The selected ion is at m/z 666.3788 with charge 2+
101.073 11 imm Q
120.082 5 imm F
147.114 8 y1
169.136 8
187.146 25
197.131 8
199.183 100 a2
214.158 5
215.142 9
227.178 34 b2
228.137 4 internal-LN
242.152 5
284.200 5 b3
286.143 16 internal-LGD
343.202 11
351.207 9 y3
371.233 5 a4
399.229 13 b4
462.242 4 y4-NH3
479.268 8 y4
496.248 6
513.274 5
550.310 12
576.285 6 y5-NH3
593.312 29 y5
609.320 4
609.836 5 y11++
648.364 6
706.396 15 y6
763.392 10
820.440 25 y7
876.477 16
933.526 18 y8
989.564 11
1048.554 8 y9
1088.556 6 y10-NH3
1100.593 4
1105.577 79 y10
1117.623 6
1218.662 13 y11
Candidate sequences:
* ILGDLNINQGFK | 99%
Formula: C60H98N16O18
Precursor mass error: +13.9 ppm
Backbone bonds with an ion: 10 of 11
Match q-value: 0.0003
Residues whose order the peaks leave open: G10-F11
Probable co-eluting peptide: TLQILDSTLAEK/2 at m/z 666.39, with b2 (215.142) | b3 (343.202) | y6 (648.364) | y7 (763.392) | y8 (876.477) | y9 (989.564) | y10 (1117.623)

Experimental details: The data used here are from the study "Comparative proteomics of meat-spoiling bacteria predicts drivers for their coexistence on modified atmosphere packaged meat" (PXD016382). Sample conditions: material: bacterial cells; medium: meat simulation medium; time: exponential growth phase. The digesting enzyme was trypsin. Instrument = Q Exactive HF-X; fragmentation = HCD.